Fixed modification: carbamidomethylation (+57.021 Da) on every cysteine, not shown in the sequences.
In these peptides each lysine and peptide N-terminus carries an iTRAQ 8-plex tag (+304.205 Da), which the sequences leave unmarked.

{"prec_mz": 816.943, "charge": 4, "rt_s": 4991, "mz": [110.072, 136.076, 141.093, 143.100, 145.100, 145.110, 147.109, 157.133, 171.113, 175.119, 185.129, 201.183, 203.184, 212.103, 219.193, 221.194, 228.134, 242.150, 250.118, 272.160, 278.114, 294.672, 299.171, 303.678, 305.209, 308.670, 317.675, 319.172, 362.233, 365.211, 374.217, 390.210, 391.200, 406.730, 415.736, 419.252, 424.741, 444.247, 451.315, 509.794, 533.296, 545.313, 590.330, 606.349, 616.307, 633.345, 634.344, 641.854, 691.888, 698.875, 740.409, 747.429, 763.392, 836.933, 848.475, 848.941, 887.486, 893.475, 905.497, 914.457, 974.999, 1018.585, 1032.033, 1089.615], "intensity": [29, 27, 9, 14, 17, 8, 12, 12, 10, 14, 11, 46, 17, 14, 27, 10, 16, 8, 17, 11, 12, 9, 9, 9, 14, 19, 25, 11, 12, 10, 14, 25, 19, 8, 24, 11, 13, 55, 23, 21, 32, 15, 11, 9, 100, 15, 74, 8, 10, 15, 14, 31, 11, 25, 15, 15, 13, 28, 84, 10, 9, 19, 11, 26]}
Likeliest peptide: GGNTLTGLALNYIFENSFKPEAGSR (firm, 99%)
PTMs: only the fixed ones
Cleavages seen: 20 of 24
Source protein: Collagen alpha-1(XIV) chain (COL14A1, Q05707)
Protein positions: 232-256
Interpreted peaks: 136.076 is imm(Y), 157.133 is LA-CO internal, 171.113 is GL internal, 175.119 is y1+, 185.129 is LA internal, 228.134 is LN internal, 242.150 is GLA internal, 250.118 is NY-CO internal, 272.160 is LTG internal, 278.114 is NY internal, 299.171 is ALN internal, 305.209 is tag ion, 319.172 is y3+, 362.233 is b1+, 390.210 is y4+, 419.252 is b2+, 533.296 is b3+, 606.349 is a4+, 616.307 is y6+, 633.345 is y9-NH3++, 634.344 is b4+, 641.854 is y9++, 698.875 is y10++, 747.429 is b5+, 763.392 is y11++, 836.933 is y12++, 848.475 is b6+, 887.486 is b7-H2O+, 893.475 is y13++, 905.497 is b7+, 974.999 is y14++, 1018.585 is b8+, 1032.033 is y15++, 1089.615 is b9+

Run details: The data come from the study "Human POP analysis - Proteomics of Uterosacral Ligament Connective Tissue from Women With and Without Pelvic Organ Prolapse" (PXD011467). Source species: Homo sapiens. Conditions of this sample: material: uterosacral ligament connective tissue. Cleaved with trypsin. Measured on Q Exactive.